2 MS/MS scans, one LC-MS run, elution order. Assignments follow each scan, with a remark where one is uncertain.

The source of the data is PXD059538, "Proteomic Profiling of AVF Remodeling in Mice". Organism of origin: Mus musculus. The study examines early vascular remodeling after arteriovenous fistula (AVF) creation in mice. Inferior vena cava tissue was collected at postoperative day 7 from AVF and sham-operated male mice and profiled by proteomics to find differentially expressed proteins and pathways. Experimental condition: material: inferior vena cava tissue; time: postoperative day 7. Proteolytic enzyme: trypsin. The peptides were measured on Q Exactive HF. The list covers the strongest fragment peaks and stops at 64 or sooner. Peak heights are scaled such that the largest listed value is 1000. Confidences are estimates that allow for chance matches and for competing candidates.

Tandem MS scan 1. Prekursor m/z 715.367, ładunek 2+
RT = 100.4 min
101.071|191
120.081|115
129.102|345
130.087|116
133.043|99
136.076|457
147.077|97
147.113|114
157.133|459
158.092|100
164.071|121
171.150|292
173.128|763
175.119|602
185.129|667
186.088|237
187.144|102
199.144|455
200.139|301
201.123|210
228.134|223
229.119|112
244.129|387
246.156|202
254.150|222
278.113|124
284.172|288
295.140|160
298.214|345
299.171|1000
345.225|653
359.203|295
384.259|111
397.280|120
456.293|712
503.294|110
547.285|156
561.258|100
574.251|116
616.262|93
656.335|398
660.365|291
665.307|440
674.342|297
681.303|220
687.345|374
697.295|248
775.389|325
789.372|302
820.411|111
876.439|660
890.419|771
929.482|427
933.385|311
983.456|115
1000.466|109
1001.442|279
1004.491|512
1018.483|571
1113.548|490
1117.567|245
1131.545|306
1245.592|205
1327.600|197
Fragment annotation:
147.113 → y1 +K
561.258 → y5
674.342 → y6 +L
775.389 → y7 +T
1018.483 → y9 +NE
1131.545 → y10 +L
299.171 → b3 +AVQ
129.102 → y1-18
130.087 → y1-17
244.129 → y2-18
656.335 → y6-18
1000.466 → y9-18
1001.442 → y9-17
1113.548 → y10-18
101.071 → imm Q
Sequence: AVQLNETLGNQDK (prob. 0.95)
Explained intensity: 26%
Cleavages seen: 6 of 12
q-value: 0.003

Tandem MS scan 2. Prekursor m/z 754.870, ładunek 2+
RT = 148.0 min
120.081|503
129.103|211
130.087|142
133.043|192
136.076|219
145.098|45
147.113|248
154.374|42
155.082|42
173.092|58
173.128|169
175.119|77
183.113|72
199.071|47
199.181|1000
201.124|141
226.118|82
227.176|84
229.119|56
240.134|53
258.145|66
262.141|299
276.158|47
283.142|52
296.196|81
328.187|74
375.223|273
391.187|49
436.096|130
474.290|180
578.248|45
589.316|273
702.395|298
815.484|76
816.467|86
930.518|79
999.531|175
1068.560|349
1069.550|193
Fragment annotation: no assignments
Sequence: no reliable match